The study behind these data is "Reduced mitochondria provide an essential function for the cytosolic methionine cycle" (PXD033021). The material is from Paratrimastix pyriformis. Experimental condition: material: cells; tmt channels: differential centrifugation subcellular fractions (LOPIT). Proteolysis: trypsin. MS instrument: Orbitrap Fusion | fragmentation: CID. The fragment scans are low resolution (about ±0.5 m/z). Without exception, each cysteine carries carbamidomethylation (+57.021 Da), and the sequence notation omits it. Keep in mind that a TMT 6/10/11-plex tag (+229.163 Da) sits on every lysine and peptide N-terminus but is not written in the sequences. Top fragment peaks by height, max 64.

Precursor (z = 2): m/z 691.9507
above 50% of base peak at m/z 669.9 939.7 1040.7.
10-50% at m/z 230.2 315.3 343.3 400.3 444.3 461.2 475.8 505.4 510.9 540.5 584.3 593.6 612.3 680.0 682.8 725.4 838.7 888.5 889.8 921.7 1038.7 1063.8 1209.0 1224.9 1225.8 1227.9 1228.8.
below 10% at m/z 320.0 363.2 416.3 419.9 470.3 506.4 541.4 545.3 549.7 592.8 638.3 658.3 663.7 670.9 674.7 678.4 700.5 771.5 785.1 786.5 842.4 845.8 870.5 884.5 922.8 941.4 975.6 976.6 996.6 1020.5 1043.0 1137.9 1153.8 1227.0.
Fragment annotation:
| m/z | ion |
|---|---|
| 545.3 | y5 |
| 658.3 | y6 +L |
| 771.5 | y7 +L |
| 842.4 | y8 +A |
| 470.3 | y9^2 +P |
| 1040.7 | y10 +T |
| 343.3 | b1 +I |
| 612.3 | b4 +TPA |
| 725.4 | b5 +L |
| 838.7 | b6 +L |
| 1038.7 | b8 +TV |
| 1137.9 | b9 +V |
| 1209.0 | b10 +A |
| 315.3 | a1 |
| 416.3 | a2 |
| 444.3 | y4 or b2 |
| 921.7 | b7-H2O or y9-H2O |
| 939.7 | y9 or b7 |
| 682.8 | precursor-H2O^2 |
Best candidate: ITPALLTVVAR (confidence 0.99)
Modified residues: only the fixed ones
Molecular formula: C61[13C]4H116N15[15N]O16
Calculated mass: 1381.8860 Da
Precursor error: +0.6 ppm
Bond coverage: 9 of 10
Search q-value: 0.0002
Observed mass: 1381.887 Da
Residues the ladder does not order: T7-V8